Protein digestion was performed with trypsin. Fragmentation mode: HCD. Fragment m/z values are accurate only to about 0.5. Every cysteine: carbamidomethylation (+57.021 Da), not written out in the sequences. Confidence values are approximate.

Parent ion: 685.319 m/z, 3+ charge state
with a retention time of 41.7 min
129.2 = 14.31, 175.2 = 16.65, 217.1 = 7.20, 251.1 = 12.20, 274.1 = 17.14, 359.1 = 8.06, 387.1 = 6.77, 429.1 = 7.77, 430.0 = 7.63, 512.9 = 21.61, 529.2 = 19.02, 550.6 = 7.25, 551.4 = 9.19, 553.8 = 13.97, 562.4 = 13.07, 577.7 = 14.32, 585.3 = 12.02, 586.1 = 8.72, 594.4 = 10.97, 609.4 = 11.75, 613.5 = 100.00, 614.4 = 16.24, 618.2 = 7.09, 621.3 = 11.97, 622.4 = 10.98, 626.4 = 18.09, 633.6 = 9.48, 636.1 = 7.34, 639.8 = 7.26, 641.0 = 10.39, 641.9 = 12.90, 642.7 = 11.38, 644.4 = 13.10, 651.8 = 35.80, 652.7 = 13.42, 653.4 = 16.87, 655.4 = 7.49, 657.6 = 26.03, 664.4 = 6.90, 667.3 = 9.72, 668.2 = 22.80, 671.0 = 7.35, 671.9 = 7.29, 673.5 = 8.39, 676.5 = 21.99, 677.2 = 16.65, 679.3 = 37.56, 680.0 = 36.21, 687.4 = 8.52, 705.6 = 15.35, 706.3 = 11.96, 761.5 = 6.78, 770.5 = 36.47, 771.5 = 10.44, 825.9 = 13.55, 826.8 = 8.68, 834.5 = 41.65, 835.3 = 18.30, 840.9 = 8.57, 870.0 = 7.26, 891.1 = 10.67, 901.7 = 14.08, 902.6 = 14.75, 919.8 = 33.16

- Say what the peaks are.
  175.2 is y1, 217.1 is b2, 274.1 is b3, 387.1 is b4, 512.9 is y9²⁺, 577.7 is y10²⁺, 594.4 is y15³⁺ or y5-NH3, 613.5 is y16³⁺ or b11-H2O²⁺, 626.4 is b6-H2O, 641.9 is y11²⁺, 644.4 is b6, 651.8 is y17³⁺, 664.4 is y6-H2O, 679.3 is precursor-H2O³⁺, 761.5 is y13-H2O²⁺, 770.5 is y13²⁺, 834.5 is y14²⁺, 891.1 is y15²⁺, 919.8 is y16²⁺

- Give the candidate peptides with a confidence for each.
  TDGLQEKEEGREAYASDR
Reliability: confident
Alternative assignments: -

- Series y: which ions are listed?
  y1, y9, y10, y11, y13, y14, y15, y16 and y17.

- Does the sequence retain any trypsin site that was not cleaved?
  2 missed: after K7 and R11.

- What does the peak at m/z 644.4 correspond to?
  At m/z 644.4 the ion is b6, which denotes the first 6 residues (TDGLQE), charge 1+.

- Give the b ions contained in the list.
  b2, b3, b4 and b6.